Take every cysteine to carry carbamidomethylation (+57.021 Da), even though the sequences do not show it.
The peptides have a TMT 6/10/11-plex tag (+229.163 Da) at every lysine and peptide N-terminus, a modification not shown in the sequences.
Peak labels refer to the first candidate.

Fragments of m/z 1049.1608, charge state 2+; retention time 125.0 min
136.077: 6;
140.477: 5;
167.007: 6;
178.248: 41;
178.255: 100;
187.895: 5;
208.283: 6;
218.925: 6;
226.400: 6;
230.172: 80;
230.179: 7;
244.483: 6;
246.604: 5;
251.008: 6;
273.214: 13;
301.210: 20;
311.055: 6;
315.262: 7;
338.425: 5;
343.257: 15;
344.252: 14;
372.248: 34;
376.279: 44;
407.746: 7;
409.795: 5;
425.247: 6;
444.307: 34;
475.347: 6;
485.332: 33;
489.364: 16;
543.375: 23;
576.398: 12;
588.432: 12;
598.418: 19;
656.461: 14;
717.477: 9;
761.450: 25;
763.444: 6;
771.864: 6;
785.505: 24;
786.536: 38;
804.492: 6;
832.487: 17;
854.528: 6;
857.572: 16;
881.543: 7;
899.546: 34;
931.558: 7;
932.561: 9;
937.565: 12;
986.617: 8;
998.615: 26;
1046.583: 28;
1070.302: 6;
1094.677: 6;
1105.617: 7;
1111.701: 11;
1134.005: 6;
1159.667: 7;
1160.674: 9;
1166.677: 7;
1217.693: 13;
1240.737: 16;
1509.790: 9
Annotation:
cleaved tag	230.172
a1+	315.262
b1+	343.257
y1+	376.279
b2+	444.307
y2+	475.347
b3+	543.375
y3+	576.398
b4+	656.461
b5+	785.505
y5+	786.536
y6+	857.572
b6-H2O+	881.543
b6+	899.546
y7+	986.617
b7+	998.615
b8-NH3+	1094.677
b8+	1111.701
b9+	1240.737
Top hit: LTVLENVIEAPLTVK
Confidence in the match: 0.99
PTMs: only the fixed ones
Elemental formula: C91[13C]8H171N19[15N]2O27
Theoretical neutral mass: 2096.2862 Da
Mass error: +9.9 ppm
Share of listed intensity explained: 42%
Organism: Desulfitobacterium hafniense
Observed mass: 2096.307 Da
Specificity: one end was not made by the enzyme

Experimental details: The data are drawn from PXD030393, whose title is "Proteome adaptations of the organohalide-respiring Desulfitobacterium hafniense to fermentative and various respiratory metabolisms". The sample was sourced from Desulfitobacterium hafniense DCB-2. Sample conditions: strain: DCB-2; material: cells; extract: OFF-Gel peptide fraction; fraction: 02. Protein digestion was performed with trypsin. The instrument was Orbitrap Fusion Lumos, and the fragmentation method was HCD.